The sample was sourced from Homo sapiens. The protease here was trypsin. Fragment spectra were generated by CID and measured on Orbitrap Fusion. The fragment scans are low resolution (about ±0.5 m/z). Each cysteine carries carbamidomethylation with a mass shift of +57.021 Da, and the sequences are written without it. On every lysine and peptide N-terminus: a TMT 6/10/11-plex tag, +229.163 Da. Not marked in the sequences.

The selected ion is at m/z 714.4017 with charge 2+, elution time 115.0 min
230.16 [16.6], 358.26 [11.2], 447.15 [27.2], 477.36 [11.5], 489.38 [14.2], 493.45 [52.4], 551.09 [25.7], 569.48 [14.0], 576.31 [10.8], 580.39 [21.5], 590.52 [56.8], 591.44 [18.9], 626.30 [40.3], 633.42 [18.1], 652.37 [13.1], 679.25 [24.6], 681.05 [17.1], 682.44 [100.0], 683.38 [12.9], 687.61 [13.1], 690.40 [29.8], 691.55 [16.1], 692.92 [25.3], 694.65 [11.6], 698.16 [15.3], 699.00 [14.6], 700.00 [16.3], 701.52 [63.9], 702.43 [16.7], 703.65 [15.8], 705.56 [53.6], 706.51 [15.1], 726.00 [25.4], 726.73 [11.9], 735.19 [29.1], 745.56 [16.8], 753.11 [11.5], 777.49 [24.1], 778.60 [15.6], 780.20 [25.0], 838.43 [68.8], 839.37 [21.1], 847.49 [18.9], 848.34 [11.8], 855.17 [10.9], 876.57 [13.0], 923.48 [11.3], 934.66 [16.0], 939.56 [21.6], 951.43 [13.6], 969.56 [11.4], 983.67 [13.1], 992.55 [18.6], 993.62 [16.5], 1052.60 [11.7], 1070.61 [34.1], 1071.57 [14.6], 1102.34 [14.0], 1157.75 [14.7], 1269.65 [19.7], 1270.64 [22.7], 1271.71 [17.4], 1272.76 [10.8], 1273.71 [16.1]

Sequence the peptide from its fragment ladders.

Neutral precursor mass: 1426.789 Da, from m/z 714.4017 at charge 2+.

y-ion series, C-terminus onward, starting at 19.018 (water plus a proton):
y2 477.36: +458.34 = a gap that could be K(+229.16) + T
y3 590.52: +113.16 = L/I
y(n) 939.56: +349.04 = a gap that could be W + Y
y(n) 1070.61: +131.05 = M
Gap from the last y ion to MH+: 357.19 = Q with the terminal +229.16

Here is the b series, read from the N-terminus and starting from a proton (1.007):
b1 358.26: +357.25 = Q with the terminal +229.16
b2 489.38: +131.12 = M
b3 576.31: +86.93 = S
b5 838.43: +262.12 = a gap that could be D + F, or D + M(+15.99), or M + M, or V + Y
b6 951.43: +113.00 = L/I
b7 1052.60: +101.17 = T
Last b -> MH+ - H2O (whole peptide): 357.19 = K(+229.16)

The steps fix QMS<gap 262.12>LTK, where a mass stands for residues that they leave open. L stands for leucine or isoleucine, which have the same mass.

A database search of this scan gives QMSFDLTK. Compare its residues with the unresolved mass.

- FD: calculated 262.095, observed 262.12
Whole peptide: calculated 1426.790 Da, measured 1426.789.

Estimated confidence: very strong
Peak labels: 358.26 (b1), 477.36 (y2), 489.38 (b2), 576.31 (b3), 590.52 (y3), 591.44 (y3 13C), 838.43 (b5), 839.37 (b5 13C), 923.48 (a6), 939.56 (y6), 951.43 (b6), 1052.60 (b7), 1070.61 (y7), 1071.57 (y7 13C)